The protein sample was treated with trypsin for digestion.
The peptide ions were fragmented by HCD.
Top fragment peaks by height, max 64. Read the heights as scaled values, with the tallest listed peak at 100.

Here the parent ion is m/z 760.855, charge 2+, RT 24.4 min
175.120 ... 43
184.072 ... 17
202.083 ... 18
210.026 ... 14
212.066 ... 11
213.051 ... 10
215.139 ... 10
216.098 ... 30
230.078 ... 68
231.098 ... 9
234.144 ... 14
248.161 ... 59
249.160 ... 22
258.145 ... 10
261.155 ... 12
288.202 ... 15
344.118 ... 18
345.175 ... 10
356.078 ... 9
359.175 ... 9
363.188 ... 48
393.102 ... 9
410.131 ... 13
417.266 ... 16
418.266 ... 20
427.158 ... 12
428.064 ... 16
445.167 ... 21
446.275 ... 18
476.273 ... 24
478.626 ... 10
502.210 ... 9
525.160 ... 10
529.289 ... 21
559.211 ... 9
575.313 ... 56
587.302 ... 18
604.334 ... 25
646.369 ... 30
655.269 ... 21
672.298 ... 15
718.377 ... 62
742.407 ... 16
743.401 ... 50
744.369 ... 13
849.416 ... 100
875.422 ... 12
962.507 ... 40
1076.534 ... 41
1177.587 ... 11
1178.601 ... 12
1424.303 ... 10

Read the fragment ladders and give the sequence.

The precursor has m/z 760.855 and charge 2+, which gives a neutral mass of 1519.695 Da.

The y-ion series, read from the C-terminus, with a start of 19.018 (water plus a proton):
y2 248.161: +229.143 = a gap that may be K + T (this step gives no order)
y3 363.188: +115.027 = D
y4 476.273: +113.085 = L/I
y5 604.334: +128.061 = Q
y6 718.377: +114.043 = N
y7 849.416: +131.039 = M
y8 962.507: +113.091 = L/I
y9 1076.534: +114.027 = N
y10 1177.587: +101.053 = T
Delta (MH+ - last y): 343.12 = residues not identified by this step

b ions, from the N-terminus, starting at a proton (1.007):
b2 230.078: +229.071 = a gap that may be D + N (this step gives no order)
b3 344.118: +114.040 = N
b4 445.167: +101.049 = T
b5 559.211: +114.044 = N
b6 672.298: +113.087 = L/I

Partial sequence: <gap 229.071>NTNLMNQLD<gap 229.143>. Any L could be I.

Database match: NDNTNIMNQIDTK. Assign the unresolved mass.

229.071 = ND (calculated 229.070)
229.143 = TK (calculated 229.143)
Whole peptide: calculated 1519.694 Da, measured 1519.695.

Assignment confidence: 0.99
Matched peaks:
- a2, 202.08
- b2-H2O, 212.07
- b2-NH3, 213.05
- internal NT, 216.10
- b2, 230.08
- y2, 248.16
- b3, 344.12
- y3-H2O, 345.18
- internal NIM, 359.18
- y3, 363.19
- b4-H2O, 427.16
- b4, 445.17
- y4, 476.27
- b5, 559.21
- y5-NH3, 587.30
- y5, 604.33
- b6-NH3, 655.27
- b6, 672.30
- y6, 718.38
- y7, 849.42
- y8, 962.51
- y9, 1076.53
- y10, 1177.59
- y10 isotope, 1178.60